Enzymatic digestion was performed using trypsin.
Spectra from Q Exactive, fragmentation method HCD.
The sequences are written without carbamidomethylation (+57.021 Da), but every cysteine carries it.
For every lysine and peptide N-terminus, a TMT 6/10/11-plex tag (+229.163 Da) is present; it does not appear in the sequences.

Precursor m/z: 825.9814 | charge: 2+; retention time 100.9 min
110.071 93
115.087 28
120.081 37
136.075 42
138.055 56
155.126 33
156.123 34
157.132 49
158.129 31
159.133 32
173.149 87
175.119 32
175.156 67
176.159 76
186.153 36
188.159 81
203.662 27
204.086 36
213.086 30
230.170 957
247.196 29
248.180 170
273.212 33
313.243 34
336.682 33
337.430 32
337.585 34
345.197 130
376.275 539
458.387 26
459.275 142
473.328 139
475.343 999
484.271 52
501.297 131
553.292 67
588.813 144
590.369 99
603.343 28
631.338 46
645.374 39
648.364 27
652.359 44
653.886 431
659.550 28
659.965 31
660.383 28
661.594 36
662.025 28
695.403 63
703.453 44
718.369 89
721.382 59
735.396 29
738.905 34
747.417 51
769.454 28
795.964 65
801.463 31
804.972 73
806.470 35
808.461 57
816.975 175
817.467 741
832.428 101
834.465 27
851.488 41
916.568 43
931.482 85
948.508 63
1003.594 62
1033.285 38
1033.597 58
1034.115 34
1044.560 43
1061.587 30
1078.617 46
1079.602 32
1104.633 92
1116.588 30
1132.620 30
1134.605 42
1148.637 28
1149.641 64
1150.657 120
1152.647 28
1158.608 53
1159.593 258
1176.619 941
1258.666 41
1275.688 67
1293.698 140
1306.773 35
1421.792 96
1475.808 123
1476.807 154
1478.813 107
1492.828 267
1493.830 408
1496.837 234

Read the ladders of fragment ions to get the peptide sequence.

The precursor is at m/z 825.9814, its charge is 2+, and its neutral mass is 1649.948 Da.

y-ion series, C-terminus onward, starting at 19.018 (water plus a proton):
y1 376.275: +357.257 = K(+229.16)
y2 475.343: +99.068 = V
y3 590.369: +115.026 = D
y4 703.453: +113.084 = L/I
y6 916.568: +213.115 = a mass that would fit G + R, or N + V
y7 1003.594: +87.026 = S
y8 1150.657: +147.063 = F
y9 1306.773: +156.116 = R
From the last y ion up to MH+: 344.18 = D with the terminal +229.16

b-ion series, N-terminus onward, starting at 1.007 (a proton):
b1 345.197: +344.190 = D with the terminal +229.16
b2 501.297: +156.100 = R
b3 648.364: +147.067 = F
b4 735.396: +87.032 = S
b5 834.465: +99.069 = V
b6 948.508: +114.043 = N
b7 1061.587: +113.079 = L/I
b8 1176.619: +115.032 = D
b9 1275.688: +99.069 = V
Interval from the last b ion to the full peptide (MH+ less H2O): 357.26 = K(+229.16)

DRFSVNLDVK, calculated mass 1649.951 Da, is the peptide that was matched. The mass differences alone cannot distinguish L from I.

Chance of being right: 99%
Peaks accounted for:
- 475.343: y2
- 230.170: cleaved tag
- 1176.619: b8
- 817.467: prec-17(2+)
- 376.275: y1
- 653.886: y9(2+)
- 1159.593: b8-17
- 816.975: prec-18(2+)
- 588.813: b8(2+)
- 501.297: b2
- 345.197: b1
- 1150.657: y8
- 590.369: y3
- 718.369: b4-17
- 931.482: b6-17
- 1275.688: b9
- 948.508: b6
- 1003.594: y7
- 1033.597: a7
- 1158.608: b8-18
- 484.271: b2-17
- 631.338: b3-17
- 703.453: y4
- 1044.560: b7-17
- 916.568: y6
- 1258.666: b9-17
- 645.374: y9-17(2+)
- 120.081: immonium F
- 806.470: a5
- 1306.773: y9
- 1061.587: b7
- 735.396: b4
- 834.465: b5
- 648.364: b3